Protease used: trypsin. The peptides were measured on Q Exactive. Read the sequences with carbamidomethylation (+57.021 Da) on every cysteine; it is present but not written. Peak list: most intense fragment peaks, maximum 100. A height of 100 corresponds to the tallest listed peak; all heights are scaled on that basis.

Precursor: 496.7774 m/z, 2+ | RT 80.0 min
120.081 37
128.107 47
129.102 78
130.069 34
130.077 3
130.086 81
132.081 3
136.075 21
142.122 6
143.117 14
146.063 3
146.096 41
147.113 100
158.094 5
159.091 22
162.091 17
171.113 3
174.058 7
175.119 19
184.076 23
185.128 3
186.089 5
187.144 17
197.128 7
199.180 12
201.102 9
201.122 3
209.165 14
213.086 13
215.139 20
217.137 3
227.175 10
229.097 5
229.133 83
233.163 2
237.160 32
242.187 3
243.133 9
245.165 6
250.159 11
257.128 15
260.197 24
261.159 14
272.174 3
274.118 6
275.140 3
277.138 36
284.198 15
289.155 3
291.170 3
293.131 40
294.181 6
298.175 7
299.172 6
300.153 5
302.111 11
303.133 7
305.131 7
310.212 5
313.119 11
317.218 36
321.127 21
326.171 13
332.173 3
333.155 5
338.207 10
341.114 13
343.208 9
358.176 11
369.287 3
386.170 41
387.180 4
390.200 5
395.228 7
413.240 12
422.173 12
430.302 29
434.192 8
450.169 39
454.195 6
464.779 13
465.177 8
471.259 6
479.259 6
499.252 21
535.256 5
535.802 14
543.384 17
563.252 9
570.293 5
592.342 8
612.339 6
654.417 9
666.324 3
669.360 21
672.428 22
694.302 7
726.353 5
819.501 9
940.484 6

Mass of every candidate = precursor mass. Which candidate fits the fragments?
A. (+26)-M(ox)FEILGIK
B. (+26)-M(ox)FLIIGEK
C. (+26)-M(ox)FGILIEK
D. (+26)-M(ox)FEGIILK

A

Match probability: 90%
Peak assignments: y(1) 147.113 | y(2) 260.197 | y(3) 317.218 | y(4) 430.302 | y(5) 543.384 | y(6) 672.428 | y(7) 819.501 | b(1) 174.058 | b(2) 321.127 | b(3) 450.169 | b(4) 563.252 | y(1)-H2O 129.102 | y(1)-NH3 130.086 | y(2)-H2O 242.187 | y(6)-H2O 654.417 | b(2)-CH4SO 257.128 | b(3)-CH4SO 386.170 | b(4)-CH4SO 499.252 | b(5)-CH4SO 612.339 | b(6)-CH4SO 669.360 | a(1) 146.063 | a(2) 293.131 | a(3) 422.173 | a(4) 535.256 | prec-CH4SO^2 464.779 | internal ILG 284.198 | internal FEI 390.200 | internal EILG 413.240 | imm(F) 120.081